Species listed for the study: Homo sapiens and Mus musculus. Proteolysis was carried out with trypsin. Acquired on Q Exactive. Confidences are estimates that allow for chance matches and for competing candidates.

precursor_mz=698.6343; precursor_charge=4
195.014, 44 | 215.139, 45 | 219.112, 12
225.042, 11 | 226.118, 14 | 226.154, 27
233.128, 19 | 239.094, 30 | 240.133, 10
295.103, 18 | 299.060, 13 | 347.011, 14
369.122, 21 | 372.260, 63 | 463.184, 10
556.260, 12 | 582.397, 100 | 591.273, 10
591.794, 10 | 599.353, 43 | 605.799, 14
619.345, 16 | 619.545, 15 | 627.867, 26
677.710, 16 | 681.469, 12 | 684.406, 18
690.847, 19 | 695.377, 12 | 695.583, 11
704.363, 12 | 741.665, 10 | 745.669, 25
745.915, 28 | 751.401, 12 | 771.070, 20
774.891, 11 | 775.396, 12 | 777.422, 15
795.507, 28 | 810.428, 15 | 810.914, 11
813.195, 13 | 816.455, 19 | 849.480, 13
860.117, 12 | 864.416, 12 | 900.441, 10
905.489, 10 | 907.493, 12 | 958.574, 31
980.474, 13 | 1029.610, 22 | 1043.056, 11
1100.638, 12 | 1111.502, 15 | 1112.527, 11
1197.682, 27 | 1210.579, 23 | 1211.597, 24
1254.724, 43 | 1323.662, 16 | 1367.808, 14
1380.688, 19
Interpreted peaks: y3 = 372.26; y5 = 582.40; y6 = 681.47; y7 = 795.51; y8 = 958.57; y9 = 1029.61; y10 = 1100.64; y11 = 1197.68; y11 2+ = 599.35; y12 = 1254.72; y12 2+ = 627.87; y13 = 1367.81; y13 2+ = 684.41; b2 = 215.14; y12-NH3 2+ = 619.35; GPA internal = 226.12; PAA internal = 240.13; PYSD internal = 463.18; PYSDK internal = 591.27; PYSDKL internal = 704.36
Likeliest peptide: TIPYSDKLFEMVLGPAAYNVPLPKK, probability 90%
PTMs: none
Monoisotopic mass: 2790.5030 Da
Error: +1.8 ppm
Explained intensity: 44%
Bonds covered: 11 of 24
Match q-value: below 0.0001
Protein: MICOS complex subunit MIC60 (IMMT, Q16891)
Precursor neutral mass: 2790.508 Da